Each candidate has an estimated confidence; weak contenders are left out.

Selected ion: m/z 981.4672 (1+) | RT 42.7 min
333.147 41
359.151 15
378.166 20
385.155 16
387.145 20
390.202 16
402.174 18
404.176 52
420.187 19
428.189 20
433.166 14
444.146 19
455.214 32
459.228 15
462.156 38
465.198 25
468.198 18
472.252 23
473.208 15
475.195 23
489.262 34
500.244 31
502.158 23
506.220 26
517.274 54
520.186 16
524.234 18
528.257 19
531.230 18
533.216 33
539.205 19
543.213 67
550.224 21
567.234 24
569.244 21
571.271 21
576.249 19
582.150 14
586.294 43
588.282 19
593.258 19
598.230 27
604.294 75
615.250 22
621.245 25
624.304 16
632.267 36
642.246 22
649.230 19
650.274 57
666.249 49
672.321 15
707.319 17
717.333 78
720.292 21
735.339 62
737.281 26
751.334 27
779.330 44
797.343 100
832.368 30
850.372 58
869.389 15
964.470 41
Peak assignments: 797.343 (y7); 717.333 (b7-H2O); 604.294 (b6); 735.339 (b7); 850.372 (b8); 650.274 (y6); 517.274 (b5); 779.330 (y7-H2O); 586.294 (b6-H2O); 333.147 (int. FGQ); 462.156 (int. QSMD); 632.267 (y6-H2O); 500.244 (b5-NH3); 832.368 (b8-H2O); 465.198 (y4); 378.166 (y3); 420.187 (int. FGQS); 593.258 (y5)
Putative IDs:
* IAFGQSMDL | 0.98
Modified residues: none
Formula: C43H68N10O14S
Calculated monoisotopic mass: 980.4637 Da
Precursor mass error: -3.9 ppm
Bonds covered: 7 of 8
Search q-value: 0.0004
Neutral mass: 980.460 Da
Residues whose order the peaks leave open: I1-A2

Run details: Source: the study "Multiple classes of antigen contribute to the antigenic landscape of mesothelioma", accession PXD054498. Organism(s): Homo sapiens. Data were acquired on peptides that had not been treated with a protease. The mass spectrometer was Bruker Daltonics timsTOF series.